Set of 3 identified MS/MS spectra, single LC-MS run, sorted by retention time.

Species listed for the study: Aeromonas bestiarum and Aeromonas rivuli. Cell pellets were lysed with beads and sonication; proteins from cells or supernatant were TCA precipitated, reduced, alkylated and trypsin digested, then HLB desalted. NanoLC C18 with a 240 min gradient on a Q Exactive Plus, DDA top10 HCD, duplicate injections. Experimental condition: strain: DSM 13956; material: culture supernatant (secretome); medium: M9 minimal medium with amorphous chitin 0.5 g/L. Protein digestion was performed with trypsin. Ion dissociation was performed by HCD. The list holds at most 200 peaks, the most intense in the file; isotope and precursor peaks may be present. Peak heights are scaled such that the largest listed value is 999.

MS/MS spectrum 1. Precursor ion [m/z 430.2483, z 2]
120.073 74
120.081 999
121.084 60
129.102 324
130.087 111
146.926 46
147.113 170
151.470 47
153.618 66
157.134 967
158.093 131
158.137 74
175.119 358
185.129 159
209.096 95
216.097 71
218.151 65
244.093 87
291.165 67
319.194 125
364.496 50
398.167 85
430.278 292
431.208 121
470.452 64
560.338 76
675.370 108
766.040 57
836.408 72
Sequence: ALDGAITAK (90%)
Peak labels: 157.134 a2; 129.102 y1-18; 147.113 y1; 185.129 b2; 319.194 y3; 130.087 y1-17; 675.370 y7; 244.093 DGA internal; 560.338 y6; 158.137 a2 M+1; 218.151 y2

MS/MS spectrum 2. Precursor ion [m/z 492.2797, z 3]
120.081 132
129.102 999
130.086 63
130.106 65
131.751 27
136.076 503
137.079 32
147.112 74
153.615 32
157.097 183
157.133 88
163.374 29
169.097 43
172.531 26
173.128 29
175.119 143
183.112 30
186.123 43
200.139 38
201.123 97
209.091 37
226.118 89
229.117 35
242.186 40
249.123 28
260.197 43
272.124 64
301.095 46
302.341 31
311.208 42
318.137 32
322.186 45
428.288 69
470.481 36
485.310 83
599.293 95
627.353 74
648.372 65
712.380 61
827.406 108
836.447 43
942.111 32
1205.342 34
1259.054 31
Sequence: LRELDSLYGPALK (95%)
Peak labels: 129.102 y1-18; 136.076 imm. Y; 226.118 GPA internal; 485.310 y5; 147.112 y1; 627.353 b5; 428.288 y4; 648.372 y6; 130.106 y1-18 M+1; 130.086 y1-17; 260.197 y2; 242.186 y2-18; 137.079 imm. Y M+1

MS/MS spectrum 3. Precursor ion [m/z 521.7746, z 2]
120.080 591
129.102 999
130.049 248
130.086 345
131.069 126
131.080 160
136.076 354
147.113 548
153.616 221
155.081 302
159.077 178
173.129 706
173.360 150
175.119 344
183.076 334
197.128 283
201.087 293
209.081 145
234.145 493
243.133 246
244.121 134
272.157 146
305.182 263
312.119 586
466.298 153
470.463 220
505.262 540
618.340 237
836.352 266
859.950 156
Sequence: [-17.0265]-QAELLAEASK (98%)
Peak labels: 129.102 y1-18; 312.119 b3; 147.113 y1; 505.262 y5; 234.145 y2; 130.086 y1-17; 183.076 b2; 155.081 a2; 305.182 y3; 618.340 y6